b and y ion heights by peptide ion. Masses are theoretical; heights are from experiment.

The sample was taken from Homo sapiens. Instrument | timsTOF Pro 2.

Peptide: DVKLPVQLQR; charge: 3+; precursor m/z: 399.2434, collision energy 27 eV
303.178|72.0 <y2>
343.198|38.7 <b3>
416.262|100.0 <y3>
456.282|93.3 <b4>
544.320|69.3 <y4>
652.403|32.0 <b6>
740.441|13.3 <y6>
853.525|14.7 <y7>

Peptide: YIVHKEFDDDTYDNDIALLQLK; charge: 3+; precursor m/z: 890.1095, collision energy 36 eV
277.155|60.4 <b2>
388.255|87.2 <y3>
501.340|75.6 <y4>
513.282|24.4 <b4>
516.761|47.7 <b8^2>
574.275|57.0 <b9^2>
614.424|100.0 <y5>
631.788|60.4 <b10^2>
653.356|23.3 <y11^2>
682.312|45.3 <b11^2>
685.461|89.6 <y6>
703.880|14.0 <y12^2>
763.844|27.9 <b12^2>
770.420|48.8 <b6>
798.545|75.6 <y7>
821.357|45.3 <b13^2>
878.378|15.1 <b14^2>
913.572|75.6 <y8>
935.892|93.0 <b15^2>
949.955|72.1 <y16^2>
992.434|45.3 <b16^2>
1014.476|24.4 <y17^2>
1027.615|39.5 <y9>
1027.953|29.1 <b17^2>
1084.495|80.2 <b18^2>
1141.037|54.6 <b19^2>
1142.642|55.8 <y10>
1205.066|27.9 <b20^2>
1261.608|67.4 <b21^2>
1262.569|31.4 <b10>
1305.705|39.5 <y11>
1363.616|36.0 <b11>
1406.753|12.8 <y12>
1526.680|24.4 <b12>
1641.707|27.9 <b13>

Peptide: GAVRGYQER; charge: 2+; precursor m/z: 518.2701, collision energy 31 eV
304.162|4.3 <y2>
384.235|27.5 <b4>
432.220|19.3 <y3>
441.257|31.3 <b5>
595.283|12.4 <y4>
604.320|70.8 <b6>
652.305|100.0 <y5>
732.379|39.9 <b7>
808.406|11.6 <y6>
861.421|10.3 <b8>
907.474|16.3 <y7>

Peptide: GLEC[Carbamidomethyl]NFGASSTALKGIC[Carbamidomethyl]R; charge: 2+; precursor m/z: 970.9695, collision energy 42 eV
335.150|100.0 <y2>
505.255|37.3 <y4>
574.229|52.2 <b5>
633.350|32.8 <y5>
778.319|40.3 <b7>
817.471|49.2 <y7>
1092.583|34.3 <y10>
1163.620|14.9 <y11>
1220.642|41.8 <y12>
1367.710|41.8 <y13>

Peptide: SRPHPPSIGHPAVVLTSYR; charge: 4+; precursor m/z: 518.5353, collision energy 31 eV
380.198|11.5 <b7^2>
425.214|24.1 <y3>
465.251|51.7 <b9^2>
478.252|67.8 <b4>
526.262|47.1 <y4>
533.781|100.0 <b10^2>
575.305|51.7 <b5>
639.346|14.9 <y5>
738.414|58.6 <y6>
759.390|35.6 <b7>
837.483|13.8 <y7>
908.520|25.3 <y8>
929.495|37.9 <b9>
1005.573|78.2 <y9>

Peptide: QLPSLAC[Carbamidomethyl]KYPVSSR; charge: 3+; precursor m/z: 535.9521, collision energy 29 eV
349.183|36.7 <y3>
418.735|26.5 <y7^2>
449.744|65.3 <b8^2>
498.750|46.9 <y8^2>
545.304|84.7 <y5>
590.811|43.9 <y10^2>
682.853|100.0 <y12^2>
708.367|35.7 <y6>
836.462|39.8 <y7>
996.493|56.1 <y8>
1067.530|20.4 <y9>
1180.614|37.7 <y10>

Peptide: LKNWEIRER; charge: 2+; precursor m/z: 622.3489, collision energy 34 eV
356.229|100.0 <b3>
460.263|69.3 <y3>
573.347|65.9 <y4>
671.351|27.3 <b5>
702.389|23.9 <y5>
784.435|58.0 <b6>
888.469|27.3 <y6>
1002.512|11.4 <y7>
1069.579|50.0 <b8>

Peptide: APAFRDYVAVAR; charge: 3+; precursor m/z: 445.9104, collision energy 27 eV
345.224|70.9 <y3>
416.262|91.2 <y4>
475.264|53.2 <y8^2>
548.799|29.1 <y9^2>
584.317|87.4 <y10^2>
632.844|100.0 <y11^2>
678.393|13.9 <y6>
793.420|13.9 <y7>
821.394|60.7 <b7>
920.462|54.4 <b8>

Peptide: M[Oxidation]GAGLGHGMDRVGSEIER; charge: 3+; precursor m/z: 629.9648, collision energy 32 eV
205.064|32.6 <b2>
276.101|69.7 <b3>
333.123|77.5 <b4>
473.259|50.6 <y8^2>
530.773|12.4 <y9^2>
546.288|42.7 <y4>
550.242|76.4 <b11^2>
596.293|59.6 <y10^2>
599.776|96.6 <b12^2>
624.804|89.9 <y11^2>
633.320|46.1 <y5>
640.287|51.7 <b7>
671.803|55.1 <b14^2>
690.342|29.2 <y6>
693.333|29.2 <y12^2>
697.309|47.2 <b8>
721.844|100.0 <y13^2>
778.386|12.4 <y14^2>
789.410|73.0 <y7>
806.897|25.9 <y15^2>
842.415|52.8 <y16^2>
870.926|78.7 <y17^2>

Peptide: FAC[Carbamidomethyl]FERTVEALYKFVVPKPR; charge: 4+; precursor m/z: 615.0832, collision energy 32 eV
497.319|81.1 <y4>
506.239|100.0 <b8^2>
596.388|37.9 <y5>
623.887|20.7 <y10^2>
723.927|65.5 <y12^2>
842.525|19.0 <y7>
970.620|56.9 <y8>

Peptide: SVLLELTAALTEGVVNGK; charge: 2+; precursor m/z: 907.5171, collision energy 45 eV
300.192|100.0 <b3>
318.177|87.9 <y3>
413.276|22.4 <b4>
417.246|48.3 <y4>
542.318|74.1 <b5>
573.336|48.3 <y6>
898.524|17.2 <b9>
916.510|84.5 <y9>
987.547|44.8 <y10>
1058.584|17.2 <y11>
1159.632|55.2 <y12>
1272.716|34.5 <y13>
1401.758|70.7 <y14>

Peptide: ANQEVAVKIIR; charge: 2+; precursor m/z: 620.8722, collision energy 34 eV
288.203|15.5 <y2>
314.146|31.8 <b3>
401.287|100.0 <y3>
443.188|89.2 <b4>
529.382|40.3 <y4>
542.257|42.6 <b5>
613.294|52.7 <b6>
628.450|40.3 <y5>
699.488|68.2 <y6>
798.556|49.6 <y7>
927.599|58.2 <y8>
953.541|38.8 <b9>
1055.657|7.8 <y9>